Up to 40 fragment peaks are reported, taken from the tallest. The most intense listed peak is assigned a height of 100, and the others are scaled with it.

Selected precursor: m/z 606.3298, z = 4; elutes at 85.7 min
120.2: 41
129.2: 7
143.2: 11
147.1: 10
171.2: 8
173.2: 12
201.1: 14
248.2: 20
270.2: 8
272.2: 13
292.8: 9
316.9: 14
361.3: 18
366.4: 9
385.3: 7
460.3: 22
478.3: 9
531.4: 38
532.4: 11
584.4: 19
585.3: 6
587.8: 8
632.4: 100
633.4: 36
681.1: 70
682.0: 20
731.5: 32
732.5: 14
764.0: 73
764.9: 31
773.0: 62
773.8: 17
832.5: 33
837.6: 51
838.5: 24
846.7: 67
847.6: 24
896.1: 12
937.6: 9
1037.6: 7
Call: GLVAHMPLFAHADPSFVTAVLTK (prob. 0.99)
Mods: none
Elemental formula: C113H176N28O29S
Explained intensity: 77%
Organism: Mus musculus
Order not shown by the fragments: G1-L2, A4-H5, M6-A10, A12-D13, P14-S15
Annotated peaks: {"147.1": "y1 +K", "248.2": "y2 +T", "361.3": "y3 +L", "460.3": "y4 +V", "531.4": "y5 +A", "632.4": "y6 +T", "316.9": "y6^2+", "731.5": "y7 +V", "366.4": "y7^2+", "171.2": "b2 +GL", "270.2": "b3 +V", "478.3": "b5 +AH", "1037.6": "b10", "587.8": "b11^2+ +H", "681.1": "b13^2+ +AD", "773.0": "b15^2+ +PS", "846.7": "b16^2+ +F", "896.1": "b17^2+ +V", "129.2": "y1-18", "764.0": "b15-18^2+", "837.6": "b16-18^2+", "937.6": "b18-18^2+", "143.2": "a2", "120.2": "immonium F", "532.4": "y5 isotope", "633.4": "y6 isotope", "732.5": "y7 isotope"}

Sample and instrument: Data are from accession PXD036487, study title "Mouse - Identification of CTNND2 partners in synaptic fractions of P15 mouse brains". Origin (species): Mus musculus. Enzyme: trypsin. Fragment spectra were generated by HCD and measured on Orbitrap Fusion. Fragment tolerance: 0.5 m/z.